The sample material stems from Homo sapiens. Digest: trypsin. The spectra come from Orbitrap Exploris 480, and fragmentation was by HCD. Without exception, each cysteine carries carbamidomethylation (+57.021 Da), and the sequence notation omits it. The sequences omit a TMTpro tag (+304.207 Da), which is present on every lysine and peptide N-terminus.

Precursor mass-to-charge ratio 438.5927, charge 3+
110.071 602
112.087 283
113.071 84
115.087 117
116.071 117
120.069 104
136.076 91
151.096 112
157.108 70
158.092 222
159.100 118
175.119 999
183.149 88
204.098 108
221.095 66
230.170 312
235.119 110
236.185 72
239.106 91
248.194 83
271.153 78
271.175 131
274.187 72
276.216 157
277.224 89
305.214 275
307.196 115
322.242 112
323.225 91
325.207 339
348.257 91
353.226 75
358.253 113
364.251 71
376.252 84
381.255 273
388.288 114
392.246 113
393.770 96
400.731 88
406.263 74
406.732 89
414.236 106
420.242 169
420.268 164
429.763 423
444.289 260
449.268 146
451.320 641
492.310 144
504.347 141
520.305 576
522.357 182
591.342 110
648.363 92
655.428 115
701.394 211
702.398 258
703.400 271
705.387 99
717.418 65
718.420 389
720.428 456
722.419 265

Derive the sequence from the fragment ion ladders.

The precursor at m/z 438.5927 with charge 3+ has a neutral mass of 1312.756 Da.

b series from the N-terminal end, starting value H+ (1.007):
b1 392.246: +391.239 = S with the terminal +304.21
b2 449.268: +57.022 = G
b3 520.305: +71.037 = A
b4 591.342: +71.037 = A
b5 648.363: +57.021 = G
b6 705.387: +57.024 = G
Last b ion to MH+ minus water: 590.37 = residues left unassigned

Together the steps give SGAAGG{590.37}, with each open stretch written as its mass.

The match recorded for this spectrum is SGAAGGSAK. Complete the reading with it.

590.37 Da is SAK(tmtpro), whose residues add up to 590.371.
The whole peptide comes to 1312.760 Da, against 1312.756 measured.

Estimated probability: 99%
Ions assigned: 305.214 -> tag ion, 364.251 -> a(1), 392.246 -> b(1), 449.268 -> b(2), 451.320 -> y(1), 492.310 -> a(3), 504.347 -> y(2)-H2O, 520.305 -> b(3), 522.357 -> y(2), 591.342 -> b(4), 648.363 -> b(5), 705.387 -> b(6)